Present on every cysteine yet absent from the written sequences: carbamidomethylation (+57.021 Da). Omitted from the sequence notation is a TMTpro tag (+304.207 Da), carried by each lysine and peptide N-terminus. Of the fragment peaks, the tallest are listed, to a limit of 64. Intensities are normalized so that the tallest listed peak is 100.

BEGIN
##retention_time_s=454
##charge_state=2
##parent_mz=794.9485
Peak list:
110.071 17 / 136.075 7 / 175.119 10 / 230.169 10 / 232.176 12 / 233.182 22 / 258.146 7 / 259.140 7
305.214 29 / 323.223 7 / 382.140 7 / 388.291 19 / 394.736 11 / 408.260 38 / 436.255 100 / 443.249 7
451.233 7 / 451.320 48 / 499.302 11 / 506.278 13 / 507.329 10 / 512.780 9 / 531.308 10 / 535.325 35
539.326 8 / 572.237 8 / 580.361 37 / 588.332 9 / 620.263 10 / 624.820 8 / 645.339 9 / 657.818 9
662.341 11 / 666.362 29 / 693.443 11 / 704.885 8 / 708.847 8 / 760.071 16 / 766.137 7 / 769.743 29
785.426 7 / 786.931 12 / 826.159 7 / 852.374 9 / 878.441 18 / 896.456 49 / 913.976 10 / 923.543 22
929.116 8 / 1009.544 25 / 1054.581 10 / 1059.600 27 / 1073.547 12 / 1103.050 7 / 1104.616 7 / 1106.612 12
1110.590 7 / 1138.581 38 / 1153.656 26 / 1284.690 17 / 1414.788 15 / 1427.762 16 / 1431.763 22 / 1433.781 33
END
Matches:
1. MVMETIEK, confident
PTMs: only the fixed ones; Formula: C57[13C]14H123N11[15N]4O20S2; Error: -2.3 ppm; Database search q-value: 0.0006; Protein match: Splicing factor 3B subunit 1 (SF3B1, O75533); Protein positions: 867-874; Taxon: Homo sapiens; Measured neutral mass: 1587.882 Da; Residues whose order the peaks leave open: E4-T5
Fragment ions: 305.214 is tag ion | 408.260 is a1 | 436.255 is b1 | 451.320 is y1 | 507.329 is a2 | 535.325 is b2 | 580.361 is y2 | 666.362 is b3 | 693.443 is y3 | 878.441 is b5-H2O | 896.456 is b5 | 923.543 is y5 | 1009.544 is b6 | 1054.581 is y6 | 1110.590 is a7 | 1138.581 is b7 | 1153.656 is y7

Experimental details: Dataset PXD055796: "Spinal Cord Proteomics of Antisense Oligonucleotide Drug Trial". The sample was obtained from Homo sapiens. Sample details: run type: fraction series; material: spinal cord tissue; extract: high-pH reversed-phase peptide fraction; fraction: 87. Proteins were cut into peptides with trypsin. For these measurements the instrument was Orbitrap Astral and fragmentation was done by HCD.